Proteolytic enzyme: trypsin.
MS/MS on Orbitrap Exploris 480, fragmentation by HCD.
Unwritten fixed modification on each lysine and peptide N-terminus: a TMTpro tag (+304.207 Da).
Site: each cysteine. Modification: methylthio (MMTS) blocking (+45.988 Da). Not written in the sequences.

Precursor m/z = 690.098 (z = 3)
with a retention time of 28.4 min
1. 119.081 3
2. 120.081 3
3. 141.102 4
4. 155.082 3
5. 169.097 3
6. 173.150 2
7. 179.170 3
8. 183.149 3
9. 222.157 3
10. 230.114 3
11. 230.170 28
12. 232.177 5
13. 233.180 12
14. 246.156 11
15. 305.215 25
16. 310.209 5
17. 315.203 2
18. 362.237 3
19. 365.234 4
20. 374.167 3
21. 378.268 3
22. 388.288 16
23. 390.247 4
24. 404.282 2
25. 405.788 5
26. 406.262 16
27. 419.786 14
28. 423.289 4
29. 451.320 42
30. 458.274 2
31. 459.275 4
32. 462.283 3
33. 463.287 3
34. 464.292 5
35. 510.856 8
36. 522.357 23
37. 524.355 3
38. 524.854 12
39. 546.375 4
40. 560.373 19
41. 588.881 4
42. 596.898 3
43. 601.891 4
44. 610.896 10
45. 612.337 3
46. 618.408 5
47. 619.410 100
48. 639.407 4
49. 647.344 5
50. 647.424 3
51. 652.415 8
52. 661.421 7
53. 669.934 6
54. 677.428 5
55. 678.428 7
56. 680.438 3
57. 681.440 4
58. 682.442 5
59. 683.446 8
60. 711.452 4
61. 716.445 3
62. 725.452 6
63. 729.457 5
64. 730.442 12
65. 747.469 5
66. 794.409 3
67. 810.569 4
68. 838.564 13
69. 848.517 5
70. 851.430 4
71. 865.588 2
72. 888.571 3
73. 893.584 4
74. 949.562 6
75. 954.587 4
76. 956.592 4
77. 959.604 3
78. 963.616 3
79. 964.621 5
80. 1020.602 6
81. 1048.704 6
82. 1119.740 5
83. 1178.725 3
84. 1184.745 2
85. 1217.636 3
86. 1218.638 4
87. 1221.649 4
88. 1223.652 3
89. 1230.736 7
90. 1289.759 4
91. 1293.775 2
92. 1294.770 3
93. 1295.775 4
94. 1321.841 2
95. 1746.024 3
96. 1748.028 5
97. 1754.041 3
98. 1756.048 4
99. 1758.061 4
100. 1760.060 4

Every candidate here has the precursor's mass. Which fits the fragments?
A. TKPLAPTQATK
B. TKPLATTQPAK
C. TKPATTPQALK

Chosen: B (TKPLATTQPAK). The number of matched b and y ions is 11 for A, 20 for B and 5 for C.

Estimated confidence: very high, 99%
Interpreted peaks:
  451.320 y1+
  522.357 y2+
  619.410 y3+
  310.209 y3++
  747.469 y4+
  848.517 y5+
  949.562 y6+
  1020.602 y7+
  1230.736 y9+
  406.262 b1+
  838.564 b2+
  419.786 b2++
  1048.704 b4+
  524.854 b4++
  1119.740 b5+
  560.373 b5++
  610.896 b6++
  1321.841 b7+
  661.421 b7++
  725.452 b8++
  729.457 y4-H2O+
  730.442 y4-NH3+
  601.891 b6-H2O++
  652.415 b7-H2O++
  716.445 b8-H2O++
  378.268 a1+
  810.569 a2+
  141.102 int. PA-CO
  169.097 int. PA
  230.114 int. TQ
  612.337 int. PLATTQ
  305.215 tag ion